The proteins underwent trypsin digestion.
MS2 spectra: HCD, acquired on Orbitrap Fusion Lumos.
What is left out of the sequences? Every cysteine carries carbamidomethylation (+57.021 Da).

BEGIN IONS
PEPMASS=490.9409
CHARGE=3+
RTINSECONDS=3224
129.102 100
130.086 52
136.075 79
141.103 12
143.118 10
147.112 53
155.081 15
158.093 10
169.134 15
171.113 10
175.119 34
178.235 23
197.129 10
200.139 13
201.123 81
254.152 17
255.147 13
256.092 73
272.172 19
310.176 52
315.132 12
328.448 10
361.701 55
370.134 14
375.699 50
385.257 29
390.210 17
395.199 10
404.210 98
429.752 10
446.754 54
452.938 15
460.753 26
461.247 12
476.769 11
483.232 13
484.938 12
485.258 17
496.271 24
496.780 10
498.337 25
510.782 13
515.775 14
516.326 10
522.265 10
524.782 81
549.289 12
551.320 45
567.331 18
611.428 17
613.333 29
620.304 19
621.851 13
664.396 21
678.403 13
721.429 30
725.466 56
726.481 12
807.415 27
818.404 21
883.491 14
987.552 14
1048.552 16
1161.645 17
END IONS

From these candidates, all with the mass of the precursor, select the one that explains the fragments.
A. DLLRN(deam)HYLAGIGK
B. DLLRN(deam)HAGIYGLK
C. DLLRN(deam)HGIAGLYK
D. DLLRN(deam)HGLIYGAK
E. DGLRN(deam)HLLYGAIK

C = DLLRN(deam)HGIAGLYK.

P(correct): 95%
Fragment ions: 129.10 -> y1-H2O, 130.09 -> y1-NH3, 136.08 -> Y immonium, 143.12 -> int. GI-CO, 147.11 -> y1, 171.11 -> int. GI, 201.12 -> a2, 310.18 -> y2, 375.70 -> b6++, 395.20 -> b7-H2O++, 404.21 -> b7++, 429.75 -> y8++, 460.75 -> b8++, 484.94 -> precursor-H2O+++, 485.26 -> precursor-NH3+++, 496.27 -> b9++, 515.78 -> b10-H2O++, 524.78 -> b10++, 551.32 -> y5, 613.33 -> b5, 621.85 -> y11++, 664.40 -> y6, 678.40 -> y12++, 721.43 -> y7, 807.42 -> b7, 1048.55 -> b10, 1161.65 -> b11